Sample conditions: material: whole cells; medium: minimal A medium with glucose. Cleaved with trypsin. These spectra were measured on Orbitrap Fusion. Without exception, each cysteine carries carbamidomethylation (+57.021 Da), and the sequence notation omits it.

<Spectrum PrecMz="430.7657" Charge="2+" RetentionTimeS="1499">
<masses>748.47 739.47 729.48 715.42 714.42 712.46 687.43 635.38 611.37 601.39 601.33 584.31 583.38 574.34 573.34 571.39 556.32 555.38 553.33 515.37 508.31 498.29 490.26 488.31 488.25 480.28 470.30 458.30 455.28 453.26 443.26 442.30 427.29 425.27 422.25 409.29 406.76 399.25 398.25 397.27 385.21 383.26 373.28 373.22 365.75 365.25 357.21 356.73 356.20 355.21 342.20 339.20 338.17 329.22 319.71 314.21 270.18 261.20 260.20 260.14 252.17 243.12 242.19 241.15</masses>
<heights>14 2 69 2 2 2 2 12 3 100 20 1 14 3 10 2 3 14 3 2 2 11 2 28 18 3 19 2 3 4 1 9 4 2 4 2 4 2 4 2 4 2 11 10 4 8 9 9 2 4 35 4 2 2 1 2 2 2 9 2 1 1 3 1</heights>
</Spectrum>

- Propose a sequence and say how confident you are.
  MKLDIIK (confidence 98%)

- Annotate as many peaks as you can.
  y2 (260.20), y3 (373.28), y4 (488.31), y5 (601.39), y6 (729.48), y6(2+) (365.25), b2 (260.14), b3 (373.22), b4 (488.25), b5 (601.33), b6 (714.42), y4-18 (470.30), y5-18 (583.38), y6-17 (712.46), y6-17(2+) (356.73), b2-17 (243.12), b3-18 (355.21), b3-17 (356.20), b5-17 (584.31), a5 (573.34), precursor-17(2+) (422.25), int(LDI) (342.20), int(KLD) (357.21)

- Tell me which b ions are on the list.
  b2, b3, b4, b5 and b6.